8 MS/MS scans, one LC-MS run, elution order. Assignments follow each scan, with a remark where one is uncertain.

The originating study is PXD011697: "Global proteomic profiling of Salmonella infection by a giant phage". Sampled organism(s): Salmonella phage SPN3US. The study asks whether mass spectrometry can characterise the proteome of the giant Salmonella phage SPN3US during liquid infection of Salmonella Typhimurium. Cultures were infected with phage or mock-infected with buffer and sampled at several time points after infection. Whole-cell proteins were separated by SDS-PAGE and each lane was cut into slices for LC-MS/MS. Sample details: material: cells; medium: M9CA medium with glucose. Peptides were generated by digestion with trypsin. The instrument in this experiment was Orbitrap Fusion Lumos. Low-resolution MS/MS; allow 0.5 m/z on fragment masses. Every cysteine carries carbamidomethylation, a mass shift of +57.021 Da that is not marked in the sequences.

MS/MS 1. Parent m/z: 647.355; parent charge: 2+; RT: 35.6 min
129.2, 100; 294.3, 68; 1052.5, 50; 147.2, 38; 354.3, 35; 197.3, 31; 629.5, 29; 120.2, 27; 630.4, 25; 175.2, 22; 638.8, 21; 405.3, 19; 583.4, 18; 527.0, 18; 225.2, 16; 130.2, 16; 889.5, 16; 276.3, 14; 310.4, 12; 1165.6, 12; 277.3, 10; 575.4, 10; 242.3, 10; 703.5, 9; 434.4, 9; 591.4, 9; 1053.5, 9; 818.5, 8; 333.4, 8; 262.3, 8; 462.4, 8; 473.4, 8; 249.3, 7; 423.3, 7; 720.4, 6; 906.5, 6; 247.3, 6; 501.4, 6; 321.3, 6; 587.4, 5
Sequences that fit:
1. KIYADKLEADK, about even
2. KLYADKLEADK, about even
These differ only by I and L, which have the same mass.
Measured neutral mass: 1292.695 Da
Fragment ions (top candidate): 147.2: y1, 262.3: y2, 333.4: y3, 462.4: y4, 575.4: y5, 703.5: y6, 818.5: y7, 889.5: y8, 1052.5: y9, 527.0: y9++, 1165.6: y10, 583.4: y10++, 242.3: b2, 405.3: b3, 591.4: b5, 129.2: y1-H2O, 225.2: b2-NH3, 1053.5: y9 isotope

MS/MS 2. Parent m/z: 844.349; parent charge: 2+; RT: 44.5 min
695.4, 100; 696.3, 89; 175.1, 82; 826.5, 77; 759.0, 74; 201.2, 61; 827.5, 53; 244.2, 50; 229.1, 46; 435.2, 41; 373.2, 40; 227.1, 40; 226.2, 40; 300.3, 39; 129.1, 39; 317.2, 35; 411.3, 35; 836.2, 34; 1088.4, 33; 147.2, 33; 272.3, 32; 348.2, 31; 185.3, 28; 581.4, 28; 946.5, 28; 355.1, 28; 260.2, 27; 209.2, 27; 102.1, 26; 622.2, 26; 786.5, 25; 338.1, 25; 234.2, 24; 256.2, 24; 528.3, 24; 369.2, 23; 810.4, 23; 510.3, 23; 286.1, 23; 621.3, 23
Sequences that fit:
1. ENEPMGGYDPYSNSK, almost certain
Elemental formula: C71H102N18O28S | Measured neutral mass: 1686.683 Da
Fragment ions: 147.2: y1, 234.2: y2, 348.2: y3, 435.2: y4, 695.4: y6, 810.4: y7, 244.2: b2, 373.2: b3, 129.1: y1-H2O, 226.2: b2-H2O, 227.1: b2-NH3, 355.1: b3-H2O, 102.1: a1, 836.2: p-NH3++

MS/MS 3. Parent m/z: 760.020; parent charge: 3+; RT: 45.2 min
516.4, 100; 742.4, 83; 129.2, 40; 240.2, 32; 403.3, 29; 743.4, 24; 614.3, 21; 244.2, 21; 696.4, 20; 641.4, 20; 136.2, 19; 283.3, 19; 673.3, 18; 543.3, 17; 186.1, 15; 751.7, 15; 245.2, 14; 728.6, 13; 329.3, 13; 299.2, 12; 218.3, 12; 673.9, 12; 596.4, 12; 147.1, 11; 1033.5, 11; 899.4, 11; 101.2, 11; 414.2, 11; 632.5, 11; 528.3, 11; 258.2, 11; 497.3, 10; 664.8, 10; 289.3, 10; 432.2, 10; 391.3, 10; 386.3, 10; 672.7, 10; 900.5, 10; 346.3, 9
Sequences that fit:
1. EKGEAYQQPGQYEEIHM[Oxidation]PK, almost certain
Elemental formula: C99H148N26O34S | Measured neutral mass: 2277.038 Da
Fragment ions: 147.1: y1, 244.2: y2, 391.3: y3, 528.3: y4, 641.4: y5, 899.4: y7, 672.7: y11++, 258.2: b2, 516.4: b9++, 129.2: y1-H2O, 240.2: b2-H2O, 497.3: b5-H2O, 136.2: imm(Y)

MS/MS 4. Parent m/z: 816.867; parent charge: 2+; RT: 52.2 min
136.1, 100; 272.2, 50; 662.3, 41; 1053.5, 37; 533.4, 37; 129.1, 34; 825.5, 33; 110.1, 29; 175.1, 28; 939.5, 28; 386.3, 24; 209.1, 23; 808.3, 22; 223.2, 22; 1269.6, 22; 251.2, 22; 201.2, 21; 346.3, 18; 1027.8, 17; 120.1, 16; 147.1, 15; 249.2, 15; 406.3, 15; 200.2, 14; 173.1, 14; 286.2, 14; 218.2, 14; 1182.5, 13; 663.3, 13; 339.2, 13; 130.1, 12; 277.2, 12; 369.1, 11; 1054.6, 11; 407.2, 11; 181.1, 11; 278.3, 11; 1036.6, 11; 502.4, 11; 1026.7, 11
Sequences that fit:
1. LSYSENNYEFNPR, almost certain
Elemental formula: C72H101N19O25 | Measured neutral mass: 1631.719 Da
Fragment ions: 175.1: y1, 272.2: y2, 386.3: y3, 533.4: y4, 662.3: y5, 825.5: y6, 939.5: y7, 1053.5: y8, 1182.5: y9, 1269.6: y10, 201.2: b2, 346.3: b3-H2O, 173.1: a2, 120.1: imm(F), 136.1: imm(Y), 663.3: y5 isotope, 1054.6: y8 isotope

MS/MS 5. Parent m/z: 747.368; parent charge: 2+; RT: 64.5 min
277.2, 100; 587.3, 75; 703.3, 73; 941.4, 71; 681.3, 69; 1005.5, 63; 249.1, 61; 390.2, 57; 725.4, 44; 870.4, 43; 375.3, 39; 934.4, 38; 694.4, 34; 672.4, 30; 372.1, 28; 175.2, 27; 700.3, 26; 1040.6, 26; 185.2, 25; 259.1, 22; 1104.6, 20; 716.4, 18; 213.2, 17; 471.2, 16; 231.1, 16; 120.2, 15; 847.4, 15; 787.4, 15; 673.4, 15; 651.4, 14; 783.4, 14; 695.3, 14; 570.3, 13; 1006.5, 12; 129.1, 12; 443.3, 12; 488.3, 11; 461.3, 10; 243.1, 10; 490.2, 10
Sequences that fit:
1. EFLVASM[Oxidation]IPDAER, almost certain
Elemental formula: C65H104N16O22S | Measured neutral mass: 1492.721 Da
Fragment ions: 175.2: y1, 375.3: y3, 490.2: y4, 587.3: y5, 700.3: y6, 847.4: y7, 934.4: y8, 1005.5: y9, 1104.6: y10, 277.2: b2, 390.2: b3, 570.3: y5-NH3, 259.1: b2-H2O, 372.1: b3-H2O, 471.2: b4-H2O, 249.1: a2, 461.3: a4, 120.2: imm(F), 1006.5: y9 isotope

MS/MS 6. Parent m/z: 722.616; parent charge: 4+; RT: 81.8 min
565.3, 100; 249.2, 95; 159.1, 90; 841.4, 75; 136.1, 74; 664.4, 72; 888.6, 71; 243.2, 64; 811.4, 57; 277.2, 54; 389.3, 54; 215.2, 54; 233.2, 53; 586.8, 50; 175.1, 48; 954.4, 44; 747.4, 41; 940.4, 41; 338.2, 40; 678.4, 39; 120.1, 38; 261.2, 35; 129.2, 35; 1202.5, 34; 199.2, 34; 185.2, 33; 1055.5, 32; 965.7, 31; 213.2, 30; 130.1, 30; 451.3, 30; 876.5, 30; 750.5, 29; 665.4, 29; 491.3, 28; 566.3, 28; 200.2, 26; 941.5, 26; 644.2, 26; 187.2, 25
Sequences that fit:
1. IYADKLEADKVATLEDATEM[Oxidation]VNLYR, about even
2. LYADKLEADKVATLEDATEM[Oxidation]VNLYR, about even
These differ only by I and L, which have the same mass.
Measured neutral mass: 2886.435 Da
Fragment ions (top candidate): 175.1: y1, 338.2: y2, 451.3: y3, 565.3: y4, 664.4: y5, 811.4: y6, 940.4: y7, 277.2: b2, 888.6: b16++, 965.7: b18-H2O++, 644.2: b18-H2O+++, 249.2: a2, 876.5: a8, 136.1: imm(Y), 566.3: y4 isotope, 665.4: y5 isotope, 941.5: y7 isotope

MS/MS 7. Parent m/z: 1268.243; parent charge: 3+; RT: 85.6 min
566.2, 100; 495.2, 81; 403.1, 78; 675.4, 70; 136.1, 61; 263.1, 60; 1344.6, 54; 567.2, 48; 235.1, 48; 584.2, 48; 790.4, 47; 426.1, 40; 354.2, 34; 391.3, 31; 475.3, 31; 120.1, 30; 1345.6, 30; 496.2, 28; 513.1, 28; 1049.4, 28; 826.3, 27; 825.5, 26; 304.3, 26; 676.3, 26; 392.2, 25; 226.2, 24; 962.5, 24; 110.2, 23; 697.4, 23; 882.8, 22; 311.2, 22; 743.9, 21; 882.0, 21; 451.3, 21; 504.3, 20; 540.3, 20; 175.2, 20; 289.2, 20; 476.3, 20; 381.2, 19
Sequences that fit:
1. DFYSALPQQWSEQHDNVHYIPVVSGDDAEWGGR, highly likely
Elemental formula: C170H236N46O55 | Measured neutral mass: 3801.707 Da
Fragment ions: 175.2: y1, 289.2: y3, 475.3: y4, 675.4: y6, 790.4: y7, 962.5: y9, 1049.4: y10, 1344.6: y13, 263.1: b2, 426.1: b3, 513.1: b4, 584.2: b5, 697.4: b6, 495.2: b4-H2O, 566.2: b5-H2O, 235.1: a2, 110.2: imm(H), 120.1: imm(F), 136.1: imm(Y), 496.2: b4-H2O isotope, 567.2: b5-H2O isotope, 676.3: y6 isotope, 1345.6: y13 isotope

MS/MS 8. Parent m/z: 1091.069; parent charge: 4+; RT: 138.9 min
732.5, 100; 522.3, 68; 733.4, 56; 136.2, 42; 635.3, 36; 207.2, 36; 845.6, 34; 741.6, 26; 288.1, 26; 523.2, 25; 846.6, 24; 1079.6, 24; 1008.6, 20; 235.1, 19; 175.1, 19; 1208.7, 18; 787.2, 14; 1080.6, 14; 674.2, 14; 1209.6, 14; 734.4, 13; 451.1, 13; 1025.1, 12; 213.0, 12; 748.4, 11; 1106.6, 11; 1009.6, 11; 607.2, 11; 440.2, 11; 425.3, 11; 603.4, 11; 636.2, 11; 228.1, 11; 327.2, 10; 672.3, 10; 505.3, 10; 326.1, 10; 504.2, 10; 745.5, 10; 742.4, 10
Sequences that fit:
1. AYSEALIAQHVTGTGVINPDLYNALVDNNVEAYLPLPHLR, highly likely
Elemental formula: C197H306N52O60 | Measured neutral mass: 4360.247 Da
Fragment ions: 175.1: y1, 288.1: y2, 425.3: y3, 213.0: y3++, 522.3: y4, 732.5: y6, 845.6: y7, 1008.6: y8, 1079.6: y9, 1208.7: y10, 235.1: b2, 451.1: b4, 635.3: b6, 748.4: b7, 207.2: a2, 504.2: b5-H2O or y4-H2O, 505.3: y4-NH3 or y8++, 136.2: imm(Y), 523.2: y4 isotope, 636.2: b6 isotope, 733.4: y6 isotope, 846.6: y7 isotope, 1009.6: y8 isotope, 1080.6: y9 isotope, 1209.6: y10 isotope